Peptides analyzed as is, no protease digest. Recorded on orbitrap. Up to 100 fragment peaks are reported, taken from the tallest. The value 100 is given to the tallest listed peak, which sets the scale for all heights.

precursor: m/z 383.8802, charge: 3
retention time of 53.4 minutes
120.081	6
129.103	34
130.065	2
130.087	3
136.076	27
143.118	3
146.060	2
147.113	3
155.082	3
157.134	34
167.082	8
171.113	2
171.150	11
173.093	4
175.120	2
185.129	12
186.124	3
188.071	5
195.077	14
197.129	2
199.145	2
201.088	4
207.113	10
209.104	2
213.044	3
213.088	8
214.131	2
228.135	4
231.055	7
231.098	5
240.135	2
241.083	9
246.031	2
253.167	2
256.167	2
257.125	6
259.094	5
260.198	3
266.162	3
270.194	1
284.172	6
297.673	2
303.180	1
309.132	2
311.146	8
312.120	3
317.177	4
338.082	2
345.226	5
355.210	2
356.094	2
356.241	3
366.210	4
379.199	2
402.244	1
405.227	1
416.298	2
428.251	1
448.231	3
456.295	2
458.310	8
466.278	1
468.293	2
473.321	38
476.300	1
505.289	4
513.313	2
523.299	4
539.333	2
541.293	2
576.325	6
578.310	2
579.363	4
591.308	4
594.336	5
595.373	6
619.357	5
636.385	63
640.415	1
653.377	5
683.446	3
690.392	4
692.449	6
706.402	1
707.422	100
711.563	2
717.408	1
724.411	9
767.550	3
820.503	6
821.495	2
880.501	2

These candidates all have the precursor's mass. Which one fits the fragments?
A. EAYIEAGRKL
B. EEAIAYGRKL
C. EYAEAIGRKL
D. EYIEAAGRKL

B
Count the b and y ions that match: 4 for A, 7 for B, 3 for C and 3 for D.

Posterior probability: 99%
Matched peaks: y2 = 260.20, y3 = 416.30, y4 = 473.32, y5 = 636.39, y6 = 707.42, y7 = 820.50, b2 = 259.09, y4-NH3 = 456.30, y5-NH3 = 619.36, y6-NH3 = 690.39, y7-NH3 2+ = 402.24, b2-H2O = 241.08, b3-H2O = 312.12, a2 = 231.10, int AI-CO = 157.13, int EA-CO = 173.09, int AI = 185.13, int EA = 201.09, int GR = 214.13, int AIA = 256.17, int AYGR = 448.23, int YGRK = 505.29, immonium Y = 136.08
Likely co-fragmented peptide: VVAGVANALAHK, 3+, precursor 383.90. Ions: y1 = 147.11, b2 = 199.15, y2 = 284.17, y3 = 355.21, y4 = 468.29, y5 = 539.33, y6 = 653.38, y7 = 724.41, y9 = 880.50